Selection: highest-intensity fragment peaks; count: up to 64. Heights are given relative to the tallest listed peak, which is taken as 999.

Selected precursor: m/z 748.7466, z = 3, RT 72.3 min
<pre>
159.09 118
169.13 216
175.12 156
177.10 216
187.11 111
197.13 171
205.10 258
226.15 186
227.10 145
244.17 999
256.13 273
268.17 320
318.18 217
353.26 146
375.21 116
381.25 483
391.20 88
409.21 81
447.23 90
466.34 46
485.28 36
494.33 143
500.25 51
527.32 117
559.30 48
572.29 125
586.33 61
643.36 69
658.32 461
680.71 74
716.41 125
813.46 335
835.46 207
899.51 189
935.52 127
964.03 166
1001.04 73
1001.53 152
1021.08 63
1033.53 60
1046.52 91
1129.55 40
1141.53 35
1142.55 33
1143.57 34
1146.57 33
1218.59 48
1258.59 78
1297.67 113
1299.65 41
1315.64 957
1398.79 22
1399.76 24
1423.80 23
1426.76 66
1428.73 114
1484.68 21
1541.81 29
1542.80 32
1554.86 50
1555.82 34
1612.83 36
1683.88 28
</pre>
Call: GFLEKEAAIVSRPLNPFMPK (high, 90%)
Monoisotopic mass: 2243.2136 Da
Mass error: +1.9 ppm
Precursor neutral mass: 2243.218 Da
Order taken from the database: G1-F2, E6-I9, V10-P13, L14-N15, P16-F17, P19-K20
Fragment annotation:
* 177.10 = a(2)
* 205.10 = b(2)
* 226.15 = y(2)-H2O
* 244.17 = y(2)
* 318.18 = b(3)
* 375.21 = y(3)
* 447.23 = b(4)
* 643.36 = y(11)++
* 680.71 = y(18)+++
* 813.46 = b(15)++
* 835.46 = y(15)++
* 899.51 = y(16)++
* 935.52 = b(17)++
* 964.03 = y(17)++
* 1001.04 = b(18)++
* 1398.79 = b(13)

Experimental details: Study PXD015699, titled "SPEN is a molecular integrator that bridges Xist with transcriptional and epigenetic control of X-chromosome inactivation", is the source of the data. Biological source: Mus musculus. The sample: material: nuclear extract; extract: GFP-trap immunoprecipitate. The proteins underwent trypsin digestion. Fragmentation by HCD; spectra measured on Q Exactive HF-X.